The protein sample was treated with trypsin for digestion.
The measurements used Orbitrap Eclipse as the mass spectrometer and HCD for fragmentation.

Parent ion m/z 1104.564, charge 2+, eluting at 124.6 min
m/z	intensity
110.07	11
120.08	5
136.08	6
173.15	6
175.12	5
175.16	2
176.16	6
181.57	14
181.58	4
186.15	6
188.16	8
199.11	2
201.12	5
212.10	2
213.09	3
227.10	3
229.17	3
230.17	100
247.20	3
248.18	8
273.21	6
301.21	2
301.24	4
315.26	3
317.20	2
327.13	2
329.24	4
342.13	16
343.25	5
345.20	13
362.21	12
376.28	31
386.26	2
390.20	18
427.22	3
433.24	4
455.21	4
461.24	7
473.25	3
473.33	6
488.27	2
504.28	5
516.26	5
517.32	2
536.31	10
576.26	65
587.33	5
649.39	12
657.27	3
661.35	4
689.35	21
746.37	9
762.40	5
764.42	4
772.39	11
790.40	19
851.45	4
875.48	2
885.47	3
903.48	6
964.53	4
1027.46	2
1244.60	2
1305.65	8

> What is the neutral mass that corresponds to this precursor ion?
By the relation M = (m/z − 1.00728) × 2, M is 2207.113 Da.

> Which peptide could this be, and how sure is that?
(+229.16)-C(+57.02)ADLTLPEDISDLC(+57.02)K(+229.16), probability 99%

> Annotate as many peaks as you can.
376.28 (y1) | 536.31 (y2) | 649.39 (y3) | 764.42 (y4) | 851.45 (y5) | 964.53 (y6) | 1305.65 (y9) | 390.20 (b1) | 461.24 (b2) | 576.26 (b3) | 689.35 (b4) | 790.40 (b5) | 903.48 (b6) | 1244.60 (b9) | 772.39 (b5-H2O) | 885.47 (b6-H2O) | 362.21 (a1) | 433.24 (a2) | 661.35 (a4) | 762.40 (a5) | 875.48 (a6) | 199.11 (PE-CO internal) | 201.12 (IS internal) | 227.10 (PE internal) | 342.13 (PED internal) | 455.21 (LPED internal) | 657.27 (PEDISD internal) | 230.17 (cleaved tag)

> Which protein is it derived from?
TBC domain-containing protein kinase-like protein (Tbck, Q8BM85), residues 296 to 310.

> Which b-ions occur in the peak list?
b1, b2, b3, b4, b5, b6 and b9.